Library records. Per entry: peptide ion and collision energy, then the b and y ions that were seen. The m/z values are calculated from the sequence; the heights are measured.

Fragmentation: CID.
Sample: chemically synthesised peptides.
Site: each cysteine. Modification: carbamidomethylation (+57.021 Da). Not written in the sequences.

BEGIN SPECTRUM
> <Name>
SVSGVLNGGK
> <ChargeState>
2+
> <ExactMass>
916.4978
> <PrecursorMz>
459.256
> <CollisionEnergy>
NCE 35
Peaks
1) 147.113: 2% y1
2) 187.108: 27% b2
3) 244.645: 1% y5++
4) 261.156: 3% y3
5) 274.140: 5% b3
6) 331.161: 4% b4
7) 366.206: 16% y8++
8) 375.199: 6% y4
9) 415.740: 5% y9++
10) 430.230: 16% b5
11) 488.283: 18% y5
12) 543.314: 5% b6
13) 587.351: 6% y6
14) 644.373: 10% y7
15) 657.357: 2% b7
16) 714.378: 2% b8
17) 731.405: 100% y8
18) 771.400: 2% b9
END SPECTRUM

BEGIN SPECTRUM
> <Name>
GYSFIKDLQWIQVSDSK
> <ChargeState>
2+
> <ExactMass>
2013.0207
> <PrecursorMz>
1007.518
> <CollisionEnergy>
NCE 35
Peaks
1) 308.124: 3% b3
2) 349.172: 7% y3
3) 436.204: 35% y4
4) 455.193: 4% b4
5) 481.751: 1% y8++
6) 526.774: 2% b9++
7) 535.272: 27% y5
8) 568.277: 17% b5
9) 619.814: 1% b10++
10) 663.331: 43% y6
11) 696.372: 7% b6
12) 723.883: 22% y12++
13) 740.385: 2% b12++
14) 776.415: 45% y7
15) 780.425: 20% y13++
16) 789.919: 5% b13++
17) 811.398: 24% b7
18) 833.435: 4% b14++
19) 853.959: 18% y14++
20) 890.949: 2% b15++
21) 897.475: 39% y15++
22) 924.483: 34% b8
23) 934.465: 4% b16++
24) 962.494: 77% y8
25) 979.007: 2% y16++
26) 1052.541: 31% b9
27) 1090.553: 40% y9
28) 1203.637: 50% y10
29) 1238.620: 29% b10
30) 1318.664: 100% y11
31) 1351.704: 59% b11
32) 1446.759: 67% y12
33) 1479.763: 19% b12
34) 1559.843: 11% y13
35) 1578.832: 36% b13
36) 1665.864: 7% b14
37) 1706.911: 2% y14
38) 1780.891: 36% b15
39) 1793.943: 1% y15
40) 1867.922: 2% b16
END SPECTRUM

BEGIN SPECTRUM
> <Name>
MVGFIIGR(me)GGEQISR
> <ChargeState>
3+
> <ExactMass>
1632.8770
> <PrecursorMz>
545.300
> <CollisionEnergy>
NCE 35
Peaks
1) 231.116: 10% b2
2) 288.138: 2% b3
3) 375.235: 1% y3
4) 435.206: 4% b4
5) 444.760: 3% b8++
6) 458.752: 1% y8++
7) 487.262: 15% y9++
8) 501.781: 3% b10++
9) 503.294: 2% y4
10) 566.303: 2% b11++
11) 600.346: 30% y11++
12) 630.332: 1% b12++
13) 661.374: 3% b6
14) 673.881: 7% y12++
15) 686.874: 1% b13++
16) 702.391: 100% y13++
17) 746.379: 3% y7
18) 751.926: 19% y14++
END SPECTRUM

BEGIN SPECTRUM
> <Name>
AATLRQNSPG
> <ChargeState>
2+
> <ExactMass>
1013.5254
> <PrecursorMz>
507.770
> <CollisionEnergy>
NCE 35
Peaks
1) 173.092: 40% y2
2) 244.129: 2% b3
3) 260.124: 9% y3
4) 357.213: 2% b4
5) 374.167: 1% y4
6) 421.728: 11% b8++
7) 436.733: 25% y8++
8) 470.254: 9% b9++
9) 472.251: 3% y9++
10) 513.314: 1% b5
11) 641.373: 5% b6
12) 658.327: 8% y6
13) 755.416: 17% b7
14) 771.411: 4% y7
15) 842.448: 100% b8
16) 872.458: 3% y8
END SPECTRUM